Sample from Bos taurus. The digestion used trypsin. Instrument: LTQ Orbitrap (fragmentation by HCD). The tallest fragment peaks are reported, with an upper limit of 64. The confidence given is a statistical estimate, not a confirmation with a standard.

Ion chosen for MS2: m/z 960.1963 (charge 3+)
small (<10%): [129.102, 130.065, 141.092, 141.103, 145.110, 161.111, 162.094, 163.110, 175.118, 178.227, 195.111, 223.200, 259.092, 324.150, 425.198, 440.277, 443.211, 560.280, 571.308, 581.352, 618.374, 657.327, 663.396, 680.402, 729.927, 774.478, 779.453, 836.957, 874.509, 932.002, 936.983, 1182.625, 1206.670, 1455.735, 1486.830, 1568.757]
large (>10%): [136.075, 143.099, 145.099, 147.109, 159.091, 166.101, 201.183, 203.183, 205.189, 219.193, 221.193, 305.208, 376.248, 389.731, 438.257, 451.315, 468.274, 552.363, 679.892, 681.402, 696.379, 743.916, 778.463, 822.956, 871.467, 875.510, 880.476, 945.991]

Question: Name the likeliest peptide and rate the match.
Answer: [iTRAQ8plex]-YLDK[iTRAQ8plex]TEQWSMLPPETK[iTRAQ8plex]
Reliability: near certain, 99%
Other contenders: none found

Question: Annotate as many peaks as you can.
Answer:
- y1+ +K[iTRAQ8plex], 451.315
- y2+ +T, 552.363
- y3+ +E, 681.402
- y4+ +P, 778.463
- y4++, 389.731
- y5+ +P, 875.510
- y5++, 438.257
- y8+ +SML, 1206.670
- b1+ +[iTRAQ8plex]-Y, 468.274
- b2+ +L, 581.352
- b3+ +D, 696.379
- b6++ +K[iTRAQ8plex]TE, 679.892
- b7+ +Q, 1486.830
- b7++, 743.916
- b8++ +W, 836.957
- b9++ +S, 880.476
- b10++ +M, 945.991
- y3-H2O+, 663.396
- b9-H2O++, 871.467
- b10-H2O++, 936.983
- a1+, 440.277
- internal PP, 195.111
- internal PPET, 425.198
- immonium Y, 136.075
- immonium W, 159.091
- cleaved tag, 305.208

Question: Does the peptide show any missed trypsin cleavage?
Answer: Missed sites: 1, after K4.

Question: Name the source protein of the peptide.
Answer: Complement C4 (C4, P01030), residues 1025 to 1040; the same sequence is also encoded elsewhere (other genes: 1).

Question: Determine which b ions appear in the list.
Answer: b1, b2, b3, b6, b7, b8, b9 and b10.

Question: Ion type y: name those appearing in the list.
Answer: y1, y2, y3, y4, y5 and y8.